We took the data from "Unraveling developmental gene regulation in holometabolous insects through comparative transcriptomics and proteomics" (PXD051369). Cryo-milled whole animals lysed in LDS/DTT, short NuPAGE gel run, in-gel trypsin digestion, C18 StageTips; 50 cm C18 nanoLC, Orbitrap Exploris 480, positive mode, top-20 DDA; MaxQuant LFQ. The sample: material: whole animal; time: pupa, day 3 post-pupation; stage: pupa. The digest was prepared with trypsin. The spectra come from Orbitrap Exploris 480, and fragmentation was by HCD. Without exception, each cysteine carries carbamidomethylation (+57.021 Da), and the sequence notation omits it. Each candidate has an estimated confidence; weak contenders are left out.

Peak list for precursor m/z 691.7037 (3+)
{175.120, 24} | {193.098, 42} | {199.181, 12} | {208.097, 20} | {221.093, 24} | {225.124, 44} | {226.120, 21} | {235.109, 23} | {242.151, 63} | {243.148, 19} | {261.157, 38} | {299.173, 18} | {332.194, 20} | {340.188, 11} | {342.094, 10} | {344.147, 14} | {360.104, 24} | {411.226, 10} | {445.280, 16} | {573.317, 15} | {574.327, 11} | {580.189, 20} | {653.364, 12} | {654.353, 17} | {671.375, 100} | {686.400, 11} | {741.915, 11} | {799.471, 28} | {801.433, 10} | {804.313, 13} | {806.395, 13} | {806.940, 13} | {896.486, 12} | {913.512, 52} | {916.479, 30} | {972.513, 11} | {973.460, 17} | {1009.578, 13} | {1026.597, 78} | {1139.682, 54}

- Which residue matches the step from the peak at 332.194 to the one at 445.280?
  Taking the difference yields 113.086, in agreement with leucine or isoleucine (L/I), residue mass 113.084.

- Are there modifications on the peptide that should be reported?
  No, nothing to report.

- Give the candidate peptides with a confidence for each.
  LQGYEDDIILNKPELANK - 99%

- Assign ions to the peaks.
  m/z 671.375: y6
m/z 1026.597: y9
m/z 242.151: b2
m/z 1139.682: y10
m/z 913.512: y8
m/z 225.124: b2-NH3
m/z 193.098: internal GY-CO
m/z 261.157: y2
m/z 916.479: y16^2+
m/z 799.471: y7
m/z 221.093: internal GY
m/z 360.104: internal EDD
m/z 332.194: y3
m/z 243.148: y2-H2O
m/z 299.173: b3
m/z 654.353: y6-NH3
m/z 445.280: y4
m/z 344.147: internal DDI
m/z 1009.578: y9-NH3
m/z 804.313: b7-NH3
m/z 806.395: b14-NH3^2+
m/z 653.364: y6-H2O
m/z 896.486: y8-NH3
m/z 741.915: y13^2+
m/z 340.188: internal PEL
m/z 574.327: y5
m/z 411.226: internal PELA
m/z 342.094: internal EDD-H2O

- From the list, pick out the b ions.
  b2 and b3.